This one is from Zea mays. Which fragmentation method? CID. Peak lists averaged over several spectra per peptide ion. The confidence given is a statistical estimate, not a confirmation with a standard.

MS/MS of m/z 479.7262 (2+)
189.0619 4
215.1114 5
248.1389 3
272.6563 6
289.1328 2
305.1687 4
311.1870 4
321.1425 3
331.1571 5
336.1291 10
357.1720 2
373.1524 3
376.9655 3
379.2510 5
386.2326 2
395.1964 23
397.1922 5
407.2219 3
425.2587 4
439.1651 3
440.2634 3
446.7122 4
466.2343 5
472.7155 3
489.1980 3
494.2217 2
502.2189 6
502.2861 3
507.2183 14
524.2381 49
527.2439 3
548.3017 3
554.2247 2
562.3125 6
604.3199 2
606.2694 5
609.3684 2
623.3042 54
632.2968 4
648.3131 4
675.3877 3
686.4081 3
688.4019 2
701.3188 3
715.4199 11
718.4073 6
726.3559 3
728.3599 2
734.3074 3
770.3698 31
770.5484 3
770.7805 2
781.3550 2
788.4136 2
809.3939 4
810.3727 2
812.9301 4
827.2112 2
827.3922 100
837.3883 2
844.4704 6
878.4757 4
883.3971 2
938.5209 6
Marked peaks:
ion	m/z
y3	395.1964
y4	524.2381
y5	623.3042
y6	770.3698
y7	827.3922
b3	336.1291
y7-NH3	810.3727
Interpretation: MGFVEGYR
Chance of being right: 99%
Intensity explained: 56%
Cleavages seen: 5 of 7